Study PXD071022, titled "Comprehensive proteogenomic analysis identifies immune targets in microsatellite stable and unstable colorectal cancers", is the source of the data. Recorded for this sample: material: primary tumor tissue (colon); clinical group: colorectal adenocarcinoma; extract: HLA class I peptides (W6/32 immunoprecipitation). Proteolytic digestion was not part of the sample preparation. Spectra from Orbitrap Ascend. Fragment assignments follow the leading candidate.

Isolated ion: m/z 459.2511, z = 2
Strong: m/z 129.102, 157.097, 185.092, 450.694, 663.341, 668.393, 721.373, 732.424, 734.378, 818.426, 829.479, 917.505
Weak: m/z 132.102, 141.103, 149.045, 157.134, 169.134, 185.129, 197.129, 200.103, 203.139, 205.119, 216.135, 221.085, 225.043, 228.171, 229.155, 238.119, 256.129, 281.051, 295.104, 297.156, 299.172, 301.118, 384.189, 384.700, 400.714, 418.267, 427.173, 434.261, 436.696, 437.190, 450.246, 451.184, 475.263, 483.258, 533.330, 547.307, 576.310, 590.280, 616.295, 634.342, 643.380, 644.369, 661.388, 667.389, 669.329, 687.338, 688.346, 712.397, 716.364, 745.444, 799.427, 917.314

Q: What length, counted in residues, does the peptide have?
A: Residue count: 9.

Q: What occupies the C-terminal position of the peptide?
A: Leucine or isoleucine (L/I).

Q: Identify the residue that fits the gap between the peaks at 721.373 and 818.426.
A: The observed gap, 97.053, agrees with the residue mass of proline (P), 97.053.

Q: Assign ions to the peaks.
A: y1 at 132.102; y2 at 203.139; y4 at 418.267; y5 at 547.307; y6 at 634.342; y7 at 721.373; y8 at 818.426; b2 at 197.129; y2-H2O at 185.129; y8-H2O^2 at 400.714; b8-H2O^2 at 384.700; a2 at 169.134; p-H2O^2 at 450.246; internal PSSESK at 616.295

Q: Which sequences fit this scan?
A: VPSSESKAL
ID confidence: almost certain, 99%
Probable co-eluting peptide: SPAQVKTSV/2 at m/z 458.76, with b2 at 185.092; y2 at 205.119; b3 at 256.129; b4 at 384.189; y4 at 434.261; b5 at 483.258; y5 at 533.330; y6 at 661.388; b7 at 712.397; y7 at 732.424; b8 at 799.427; y8 at 829.479